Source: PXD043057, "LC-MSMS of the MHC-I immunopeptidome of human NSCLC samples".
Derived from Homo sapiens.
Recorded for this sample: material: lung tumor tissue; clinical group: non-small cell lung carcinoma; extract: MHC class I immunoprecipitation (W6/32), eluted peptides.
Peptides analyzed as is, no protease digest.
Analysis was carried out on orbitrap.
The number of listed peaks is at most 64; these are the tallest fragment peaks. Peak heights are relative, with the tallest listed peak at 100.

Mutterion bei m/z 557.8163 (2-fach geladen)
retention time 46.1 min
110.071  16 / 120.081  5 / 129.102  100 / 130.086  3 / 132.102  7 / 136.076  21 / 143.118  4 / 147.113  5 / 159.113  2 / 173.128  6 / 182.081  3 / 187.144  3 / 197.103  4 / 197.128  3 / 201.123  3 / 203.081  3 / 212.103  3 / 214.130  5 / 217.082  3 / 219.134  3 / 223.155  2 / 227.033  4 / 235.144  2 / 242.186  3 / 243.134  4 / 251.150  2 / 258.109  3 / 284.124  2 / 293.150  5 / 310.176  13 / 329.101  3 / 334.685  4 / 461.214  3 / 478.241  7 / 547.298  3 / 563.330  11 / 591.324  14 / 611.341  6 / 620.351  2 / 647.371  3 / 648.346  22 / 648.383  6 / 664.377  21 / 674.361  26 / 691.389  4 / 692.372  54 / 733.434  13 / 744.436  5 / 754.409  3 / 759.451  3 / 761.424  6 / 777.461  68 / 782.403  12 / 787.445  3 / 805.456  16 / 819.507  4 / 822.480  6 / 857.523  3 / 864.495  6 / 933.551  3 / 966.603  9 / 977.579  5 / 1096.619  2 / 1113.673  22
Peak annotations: 182.081 -> y1 | 310.176 -> y2 | 214.130 -> b2 | 478.241 -> b4 | 591.324 -> b5 | 692.372 -> b6 | 805.456 -> b7 | 933.551 -> b8 | 293.150 -> y2-NH3 | 197.103 -> b2-NH3 | 461.214 -> b4-NH3 | 674.361 -> b6-H2O | 787.445 -> b7-H2O | 563.330 -> a5 | 664.377 -> a6 | 777.461 -> a7 | 136.076 -> immonium Y
Likeliest peptide: GRYTITIKY
Certainty: secure, 99%
PTMs: none | Mass error: -0.2 ppm | Share of listed intensity explained: 45% | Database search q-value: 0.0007 | Source protein: Filamin-C (FLNC, Q14315) | Residues: 1608-1616 | Protein's organism: Homo sapiens | Neutral mass: 1113.618 Da